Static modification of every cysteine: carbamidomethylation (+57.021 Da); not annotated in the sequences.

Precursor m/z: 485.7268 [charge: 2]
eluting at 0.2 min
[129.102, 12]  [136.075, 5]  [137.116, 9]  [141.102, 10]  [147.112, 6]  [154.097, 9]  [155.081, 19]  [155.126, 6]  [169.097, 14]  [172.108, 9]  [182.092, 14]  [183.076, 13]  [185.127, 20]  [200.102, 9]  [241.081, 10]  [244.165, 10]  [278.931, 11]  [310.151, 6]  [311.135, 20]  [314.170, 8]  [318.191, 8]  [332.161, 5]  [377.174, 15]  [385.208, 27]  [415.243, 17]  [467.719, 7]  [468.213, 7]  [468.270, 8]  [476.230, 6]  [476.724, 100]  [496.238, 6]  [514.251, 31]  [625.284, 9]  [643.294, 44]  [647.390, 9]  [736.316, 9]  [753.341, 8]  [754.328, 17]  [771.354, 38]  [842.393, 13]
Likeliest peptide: QAQEEAER(+10.01) (prob. 99%)
Formula: C31[13C]6H61N9[15N]4O17
Matched intensity: 68%
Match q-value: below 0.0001
From protein: Plectin (PLEC, Q15149)
Neutral mass: 969.439 Da
Stretches of unproven order: none
Identified fragments: {"172.108": "a(2)", "182.092": "b(2)-H2O", "183.076": "b(2)-NH3", "185.127": "y(1)", "200.102": "b(2)", "310.151": "b(3)-H2O", "311.135": "b(3)-NH3", "314.170": "y(2)", "377.174": "y(6)-H2O^2", "385.208": "y(3)", "476.724": "precursor-H2O^2", "496.238": "y(4)-H2O", "514.251": "y(4)", "625.284": "y(5)-H2O", "643.294": "y(5)", "753.341": "y(6)-H2O", "754.328": "y(6)-NH3", "771.354": "y(6)", "842.393": "y(7)"}

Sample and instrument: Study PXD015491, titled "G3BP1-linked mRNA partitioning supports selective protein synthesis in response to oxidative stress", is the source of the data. Sample from Homo sapiens. The study asks how the stress granule nucleator G3BP1 partitions mRNAs and proteins under arsenite-induced oxidative stress in prostate cancer PC-3 cells. For proteomics, APEX proximity labelling compared heavy SILAC cells expressing APEX-G3BP1 with light SILAC cells expressing empty APEX vector, with or without arsenite. Biotinylated proteins were pulled down with streptavidin and the light and heavy samples were mixed per run. Sample details: strain: PC-3; material: cells; extract: streptavidin pull-down of APEX-biotinylated proteins; silac mix: light empty-vector APEX control and heavy APEX-G3BP1. Peptides were produced with trypsin as the protease. Precursors were fragmented using HCD; instrument: Orbitrap Fusion Lumos.